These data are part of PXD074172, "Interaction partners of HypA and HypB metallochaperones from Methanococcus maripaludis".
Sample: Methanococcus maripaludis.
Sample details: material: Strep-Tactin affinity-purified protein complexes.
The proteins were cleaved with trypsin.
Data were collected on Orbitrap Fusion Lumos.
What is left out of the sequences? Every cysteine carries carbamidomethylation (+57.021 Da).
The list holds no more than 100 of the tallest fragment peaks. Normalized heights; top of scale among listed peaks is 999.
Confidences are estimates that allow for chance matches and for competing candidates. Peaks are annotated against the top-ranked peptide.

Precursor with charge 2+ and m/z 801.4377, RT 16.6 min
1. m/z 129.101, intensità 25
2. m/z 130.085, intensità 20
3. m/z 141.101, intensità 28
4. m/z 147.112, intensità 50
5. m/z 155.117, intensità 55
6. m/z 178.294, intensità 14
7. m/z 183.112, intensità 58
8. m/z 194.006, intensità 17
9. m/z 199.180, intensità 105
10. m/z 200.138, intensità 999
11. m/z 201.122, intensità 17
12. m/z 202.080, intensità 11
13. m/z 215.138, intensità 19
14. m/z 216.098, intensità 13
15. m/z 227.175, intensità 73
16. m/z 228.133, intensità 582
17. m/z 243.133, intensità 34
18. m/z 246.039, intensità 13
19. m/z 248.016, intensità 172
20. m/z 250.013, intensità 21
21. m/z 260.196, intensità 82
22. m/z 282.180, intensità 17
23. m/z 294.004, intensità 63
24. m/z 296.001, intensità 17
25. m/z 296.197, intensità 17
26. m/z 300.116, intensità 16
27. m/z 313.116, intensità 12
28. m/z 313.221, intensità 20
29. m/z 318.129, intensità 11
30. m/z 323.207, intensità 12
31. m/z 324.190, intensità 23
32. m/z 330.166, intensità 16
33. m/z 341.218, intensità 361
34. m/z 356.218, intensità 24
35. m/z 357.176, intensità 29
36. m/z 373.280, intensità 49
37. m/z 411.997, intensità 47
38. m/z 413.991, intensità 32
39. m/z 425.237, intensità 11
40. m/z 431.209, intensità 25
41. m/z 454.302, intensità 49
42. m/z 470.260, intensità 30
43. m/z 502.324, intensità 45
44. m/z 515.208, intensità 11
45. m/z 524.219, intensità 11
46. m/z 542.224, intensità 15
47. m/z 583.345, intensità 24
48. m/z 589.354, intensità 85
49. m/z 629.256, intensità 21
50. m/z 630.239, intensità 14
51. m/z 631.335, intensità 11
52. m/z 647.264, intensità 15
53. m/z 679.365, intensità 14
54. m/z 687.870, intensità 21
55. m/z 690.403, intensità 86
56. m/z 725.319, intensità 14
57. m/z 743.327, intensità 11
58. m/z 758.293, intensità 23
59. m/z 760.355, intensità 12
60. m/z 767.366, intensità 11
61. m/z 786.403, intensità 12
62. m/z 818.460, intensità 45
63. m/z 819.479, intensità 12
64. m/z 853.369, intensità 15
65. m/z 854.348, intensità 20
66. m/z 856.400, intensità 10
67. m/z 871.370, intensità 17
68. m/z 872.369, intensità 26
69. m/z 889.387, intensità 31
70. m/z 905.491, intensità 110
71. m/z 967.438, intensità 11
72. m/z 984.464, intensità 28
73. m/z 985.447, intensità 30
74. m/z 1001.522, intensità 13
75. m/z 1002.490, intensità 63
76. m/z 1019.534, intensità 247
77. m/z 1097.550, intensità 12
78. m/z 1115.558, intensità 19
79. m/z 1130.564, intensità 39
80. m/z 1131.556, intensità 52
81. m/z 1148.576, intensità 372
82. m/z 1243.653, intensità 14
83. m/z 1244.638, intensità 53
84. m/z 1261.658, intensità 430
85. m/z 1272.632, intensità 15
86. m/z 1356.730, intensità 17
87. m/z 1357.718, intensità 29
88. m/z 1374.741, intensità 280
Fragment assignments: 200.138 a2+ | 228.133 b2+ | 1261.658 y11+ | 1148.576 y10+ | 341.218 b3+ | 1374.741 y12+ | 1019.534 y9+ | 905.491 y8+ | 199.180 int II-CO | 690.403 y6+ | 589.354 y5+ | 260.196 y2+ | 227.175 int II | 1244.638 y11-NH3+ | 1131.556 y10-NH3+ | 147.112 y1+ | 373.280 y3+ | 454.302 b4+ | 818.460 y7+ | 502.324 y4+ | 1130.564 y10-H2O+ | 243.133 int LE | 470.260 int ILEN | 357.176 int LEN | 1357.718 y12-NH3+ | 431.209 int TSEI | 129.101 y1-H2O+ | 356.218 int ILE | 583.345 b5+ | 324.190 b3-NH3+ | 687.870 y12++ | 313.221 a3+ | 130.085 y1-NH3+ | 215.138 int LE-CO | 1356.730 y12-H2O+ | 300.116 int TSE-H2O | 330.166 int SEI | 1243.653 y11-H2O+ | 216.098 int SQ | 1001.522 y9-H2O+ | 323.207 b3-H2O+ | 318.129 int TSE | 202.080 int NS | 631.335 y11++
Candidates, best first:
* NIILENSQTSEILK	confident, 99%
Elemental formula: C69H120N18O25
Theoretical neutral mass: 1600.8672 Da
Mass error: -4.0 ppm
Matched intensity: 81%
Backbone bonds with an ion: 12 of 13
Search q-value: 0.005